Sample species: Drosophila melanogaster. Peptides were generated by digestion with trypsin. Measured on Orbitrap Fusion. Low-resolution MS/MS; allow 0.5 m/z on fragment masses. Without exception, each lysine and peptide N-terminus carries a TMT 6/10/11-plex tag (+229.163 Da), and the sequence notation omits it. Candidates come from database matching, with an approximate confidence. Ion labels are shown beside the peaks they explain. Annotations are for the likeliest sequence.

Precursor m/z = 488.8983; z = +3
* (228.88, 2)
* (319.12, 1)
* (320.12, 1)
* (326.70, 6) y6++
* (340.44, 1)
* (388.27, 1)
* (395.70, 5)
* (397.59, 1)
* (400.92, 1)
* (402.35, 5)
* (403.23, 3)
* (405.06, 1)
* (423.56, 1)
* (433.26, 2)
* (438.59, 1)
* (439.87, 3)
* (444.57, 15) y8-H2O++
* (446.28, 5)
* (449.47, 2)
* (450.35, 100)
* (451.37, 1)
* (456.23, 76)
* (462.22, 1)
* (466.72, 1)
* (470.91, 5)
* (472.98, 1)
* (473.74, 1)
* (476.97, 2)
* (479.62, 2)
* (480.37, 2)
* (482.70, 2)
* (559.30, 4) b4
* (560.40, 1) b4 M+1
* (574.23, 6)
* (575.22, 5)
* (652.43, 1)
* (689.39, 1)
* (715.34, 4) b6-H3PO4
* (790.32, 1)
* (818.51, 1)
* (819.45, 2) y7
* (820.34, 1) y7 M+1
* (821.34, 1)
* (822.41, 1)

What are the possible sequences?
SAGNSS[+79.9663]PVHSGR - 0.90 / SAGNS[+79.9663]SPVHSGR - 0.10
Positional isomers that this scan does not fully resolve.